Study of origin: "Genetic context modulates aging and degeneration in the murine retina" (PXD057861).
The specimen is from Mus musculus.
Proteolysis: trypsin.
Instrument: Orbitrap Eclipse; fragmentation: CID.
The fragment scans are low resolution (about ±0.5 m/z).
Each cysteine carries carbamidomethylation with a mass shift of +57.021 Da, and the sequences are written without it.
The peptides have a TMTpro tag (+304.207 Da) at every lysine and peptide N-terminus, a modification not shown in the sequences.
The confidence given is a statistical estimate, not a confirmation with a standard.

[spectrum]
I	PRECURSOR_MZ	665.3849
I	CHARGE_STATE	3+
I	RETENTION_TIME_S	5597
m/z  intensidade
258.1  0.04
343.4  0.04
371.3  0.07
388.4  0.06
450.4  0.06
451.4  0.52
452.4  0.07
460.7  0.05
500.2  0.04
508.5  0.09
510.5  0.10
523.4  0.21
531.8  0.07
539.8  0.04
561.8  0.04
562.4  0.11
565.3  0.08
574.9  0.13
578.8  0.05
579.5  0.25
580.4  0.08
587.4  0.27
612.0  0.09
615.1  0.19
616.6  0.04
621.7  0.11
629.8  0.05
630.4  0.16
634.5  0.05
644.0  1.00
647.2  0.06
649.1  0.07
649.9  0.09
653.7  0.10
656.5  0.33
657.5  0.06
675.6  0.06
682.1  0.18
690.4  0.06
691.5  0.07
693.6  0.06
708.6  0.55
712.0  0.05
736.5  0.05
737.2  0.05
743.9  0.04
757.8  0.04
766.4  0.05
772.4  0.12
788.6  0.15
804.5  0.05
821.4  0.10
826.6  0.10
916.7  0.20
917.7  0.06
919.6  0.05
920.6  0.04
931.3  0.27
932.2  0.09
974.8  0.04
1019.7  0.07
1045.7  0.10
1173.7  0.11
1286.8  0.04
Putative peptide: IEQLQEQLEQK - near certain, 99%
Molecular formula: C75[13C]14H150N18[15N]4O28 | Calculated monoisotopic mass: 1993.1341 Da | Precursor mass error: -0.6 ppm | Matched intensity: 52% | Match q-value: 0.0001 | Source protein: Protein Hook homolog 1 (Hook1, Q8BIL5) | Species: Mus musculus | Measured neutral mass: 1993.133 Da | Residues the ladder does not order: I1-Q3
Identified fragments: 451.4 [y1], 452.4 [y1 isotope], 523.4 [b6^2+], 562.4 [y2-NH3], 579.5 [y2], 580.4 [y2 isotope], 587.4 [b7^2+], 644.0 [b8^2+], 675.6 [b3], 690.4 [y3-H2O], 691.5 [y3-NH3], 708.6 [y3 or b9^2+], 772.4 [b10^2+], 788.6 [b4], 916.7 [b5], 917.7 [b5 isotope], 1045.7 [b6], 1173.7 [b7], 1286.8 [b8]